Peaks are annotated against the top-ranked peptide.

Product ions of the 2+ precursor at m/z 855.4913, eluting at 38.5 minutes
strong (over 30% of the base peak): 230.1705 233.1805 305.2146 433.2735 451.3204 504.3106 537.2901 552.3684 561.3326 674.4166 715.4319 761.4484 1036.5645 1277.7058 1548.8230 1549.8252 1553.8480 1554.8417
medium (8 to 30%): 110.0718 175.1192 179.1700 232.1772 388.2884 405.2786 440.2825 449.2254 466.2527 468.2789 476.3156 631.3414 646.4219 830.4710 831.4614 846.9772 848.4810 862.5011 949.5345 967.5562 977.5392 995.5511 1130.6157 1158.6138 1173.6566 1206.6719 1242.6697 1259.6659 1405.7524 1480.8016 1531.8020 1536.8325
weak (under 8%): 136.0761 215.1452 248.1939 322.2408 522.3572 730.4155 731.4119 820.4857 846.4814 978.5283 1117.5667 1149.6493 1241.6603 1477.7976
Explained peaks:
451.3204  y1 +K(tmtpro)
552.3684  y2 +T
715.4319  y3 +Y
862.5011  y4 +F
949.5345  y5 +S
1036.5645  y6 +S
1149.6493  y7 +I
1206.6719  y8 +G
1277.7058  y9 +A
433.2735  b1 +(tmtpro)-Q
504.3106  b2 +A
561.3326  b3 +G
674.4166  b4 +I
761.4484  b5 +S
848.4810  b6 +S
995.5511  b7 +F
1158.6138  b8 +Y
1259.6659  b9 +T
830.4710  b6-18
831.4614  b6-17
977.5392  b7-18
978.5283  b7-17
1241.6603  b9-18
405.2786  a1
476.3156  a2
646.4219  a4
820.4857  a6
967.5562  a7
1130.6157  a8
846.4814  prec-18^2
846.9772  prec-17^2
136.0761  imm. Y
305.2146  intact tag
Top candidate: (tmtpro)-QAGISSFYTK(tmtpro) (0.99)
Mods: a TMTpro tag on the N-terminus and a TMTpro tag on K10 | Formula: C66[13C]14H126N14[15N]4O22 | Mass error: +2.1 ppm | Share of listed intensity explained: 58% | Cleavages seen: 9 of 9 | Specificity: one end was not made by the enzyme | Order not fixed by the main ion series: none

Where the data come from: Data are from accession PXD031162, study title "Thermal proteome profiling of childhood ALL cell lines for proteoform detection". The sample was taken from Homo sapiens. Conditions of this sample: material: cells; health: childhood B cell precursor acute lymphoblastic leukemia; extract: soluble protein after heat treatment; fraction: 56. The proteins had been digested by trypsin. Precursors were fragmented using HCD; instrument: Q Exactive HF.